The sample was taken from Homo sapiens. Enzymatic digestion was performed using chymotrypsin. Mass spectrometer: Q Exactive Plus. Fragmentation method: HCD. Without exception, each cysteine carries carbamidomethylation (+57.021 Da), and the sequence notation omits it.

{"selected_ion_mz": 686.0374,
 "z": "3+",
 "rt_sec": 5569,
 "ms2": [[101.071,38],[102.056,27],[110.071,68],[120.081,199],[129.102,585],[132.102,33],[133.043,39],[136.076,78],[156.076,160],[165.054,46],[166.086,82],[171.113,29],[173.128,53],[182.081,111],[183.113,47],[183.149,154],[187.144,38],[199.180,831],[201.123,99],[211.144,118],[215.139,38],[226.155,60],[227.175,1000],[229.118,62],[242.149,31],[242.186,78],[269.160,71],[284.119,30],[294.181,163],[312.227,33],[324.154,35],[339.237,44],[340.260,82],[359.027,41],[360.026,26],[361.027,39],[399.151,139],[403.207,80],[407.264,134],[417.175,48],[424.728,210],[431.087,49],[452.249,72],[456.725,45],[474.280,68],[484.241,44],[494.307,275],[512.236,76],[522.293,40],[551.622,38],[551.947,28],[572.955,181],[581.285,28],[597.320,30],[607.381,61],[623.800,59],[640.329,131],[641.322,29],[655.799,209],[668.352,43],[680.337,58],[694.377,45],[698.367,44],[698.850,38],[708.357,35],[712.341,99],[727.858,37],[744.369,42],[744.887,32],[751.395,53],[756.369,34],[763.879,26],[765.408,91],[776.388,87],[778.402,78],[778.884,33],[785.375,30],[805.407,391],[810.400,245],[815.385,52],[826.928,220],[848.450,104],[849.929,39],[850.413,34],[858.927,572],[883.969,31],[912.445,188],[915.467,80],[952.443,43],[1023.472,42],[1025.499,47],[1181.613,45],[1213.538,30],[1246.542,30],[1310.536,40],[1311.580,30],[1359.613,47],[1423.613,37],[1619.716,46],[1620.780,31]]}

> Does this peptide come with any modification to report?
Yes, namely oxidation on M11.

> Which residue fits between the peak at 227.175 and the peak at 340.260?
The residue matching the gap of 113.085 is leucine or isoleucine (L/I), residue mass 113.084.

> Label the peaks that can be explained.
immonium E	102.056
immonium F	120.081
y1	166.086
internal LP-CO	183.149
a2	199.180
internal DL-CO	201.123
internal LP	211.144
b2	227.175
internal DL	229.118
internal LK	242.186
y2	294.181
internal PPE	324.154
b3	340.260
internal PGED	399.151
y7(2+)	403.207
y3	407.264
internal PPEK	452.249
internal PEKE	484.241
internal PGEDL	512.236
y4	522.293
y15(3+)	572.955
internal PEKEL	597.320
internal PGEDLK	640.329
internal PPEKEL	694.377
y6	708.357
y14-CH4SO(2+)	778.402
y7	805.407
y14(2+)	810.400
y15-CH4SO(2+)	826.928
y15-H2O(2+)	849.929
y15-NH3(2+)	850.413
y15(2+)	858.927
y16(2+)	915.467
y8	952.443
y9	1023.472

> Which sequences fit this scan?
IILPPEKELAM[+15.9949]PGEDLKF
Estimated confidence: confident, 99%